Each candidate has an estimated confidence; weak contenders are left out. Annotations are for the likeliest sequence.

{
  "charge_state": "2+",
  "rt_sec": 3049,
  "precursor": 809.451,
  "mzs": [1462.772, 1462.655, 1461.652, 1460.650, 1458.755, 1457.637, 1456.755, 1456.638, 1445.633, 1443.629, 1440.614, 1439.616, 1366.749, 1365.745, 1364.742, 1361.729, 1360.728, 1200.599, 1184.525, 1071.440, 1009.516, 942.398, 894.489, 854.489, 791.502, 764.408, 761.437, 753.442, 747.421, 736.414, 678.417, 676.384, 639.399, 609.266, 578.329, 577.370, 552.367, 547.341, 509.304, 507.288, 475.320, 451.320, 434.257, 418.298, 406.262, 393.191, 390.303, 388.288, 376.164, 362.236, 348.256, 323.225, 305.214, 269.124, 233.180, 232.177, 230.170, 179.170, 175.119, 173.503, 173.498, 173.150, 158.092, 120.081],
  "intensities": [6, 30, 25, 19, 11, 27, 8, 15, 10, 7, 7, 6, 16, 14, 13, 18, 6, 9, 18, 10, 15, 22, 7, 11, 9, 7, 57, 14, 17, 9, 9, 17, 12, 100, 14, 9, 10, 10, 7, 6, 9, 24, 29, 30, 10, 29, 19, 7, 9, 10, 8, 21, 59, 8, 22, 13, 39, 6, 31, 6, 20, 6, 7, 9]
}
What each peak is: 305.21 [cleaved tag] | 390.30 [a1] | 418.30 [b1] | 451.32 [y1] | 552.37 [y2] | 578.33 [b2] | 639.40 [y3] | 736.41 [a3] | 753.44 [y4] | 764.41 [b3] | 854.49 [y5] | 1200.60 [y7]
Candidate: [+304.2071]-IC[+57.0215]WTNSTK[+304.2071]
Posterior probability: 90%
Runners-up: -
Modifications: a TMTpro tag on the N-terminus, carbamidomethylation on C2 and a TMTpro tag on K8
Elemental formula: C59[13C]14H118N14[15N]4O20S
Share of listed intensity explained: 20%
Backbone bonds with an ion: 7 of 7
Source protein: Amine oxidase [flavin-containing] B (Maob, P19643)
Residues: 155-162
Another precursor seems to contribute: [+304.2071]-EIEAFDSESMR/2 at m/z 809.39, with 175.12 [y1] | 393.19 [y3] | 547.34 [b2] | 609.27 [y5] | 676.38 [b3] | 747.42 [b4] | 894.49 [b5] | 942.40 [y8] | 1009.52 [b6] | 1071.44 [y9] | 1184.53 [y10]

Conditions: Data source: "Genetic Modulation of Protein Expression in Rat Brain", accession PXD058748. The analysed material came from Rattus norvegicus. The sample: material: whole brain. Peptides were produced with trypsin as the protease. The measurements used Orbitrap Fusion as the mass spectrometer and HCD for fragmentation.